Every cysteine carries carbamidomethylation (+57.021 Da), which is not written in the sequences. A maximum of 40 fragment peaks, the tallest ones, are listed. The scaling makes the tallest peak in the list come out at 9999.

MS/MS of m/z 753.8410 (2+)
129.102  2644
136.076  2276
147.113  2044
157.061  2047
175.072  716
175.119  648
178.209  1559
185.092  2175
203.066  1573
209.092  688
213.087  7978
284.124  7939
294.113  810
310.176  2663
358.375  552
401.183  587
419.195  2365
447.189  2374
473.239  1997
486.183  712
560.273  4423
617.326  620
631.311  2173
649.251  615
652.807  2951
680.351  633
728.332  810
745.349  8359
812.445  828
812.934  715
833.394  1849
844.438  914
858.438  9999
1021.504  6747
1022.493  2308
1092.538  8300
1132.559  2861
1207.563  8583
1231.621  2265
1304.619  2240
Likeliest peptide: SDPDAYINASYYK (0.99)
Mods: none
Formula: C68H95N15O24
Monoisotopic mass: 1505.6674 Da
Bonds covered: 11 of 12
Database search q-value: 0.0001
Precursor neutral mass: 1505.667 Da
Fragment annotation: {"y7+": 858.44, "y10+": 1207.56, "y6+": 745.35, "y9+": 1092.54, "DP internal": 213.09, "PDA internal": 284.12, "y8+": 1021.50, "y4+": 560.27, "y11++": 652.81, "y2+": 310.18, "y1-H2O+": 129.10, "PDAY internal": 447.19, "Y immonium": 136.08, "y11+": 1304.62, "DP-CO internal": 185.09, "y5+": 631.31, "y1+": 147.11, "y3+": 473.24, "b2+": 203.07, "y6-NH3+": 728.33, "a2+": 175.07, "b5+": 486.18, "b6+": 649.25}

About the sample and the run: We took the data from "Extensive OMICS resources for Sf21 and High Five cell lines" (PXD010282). Species listed for the study: Spodoptera frugiperda and Trichoplusia ni. The sample: strain: High Five; material: cells; extract: tryptic peptides, high pH reversed-phase prefractionated; method: MaxQuant Andromeda peak list, HCD FTMS. Protease: trypsin. Fragment peaks have been charge-reduced to 1+ wherever their charge could be determined.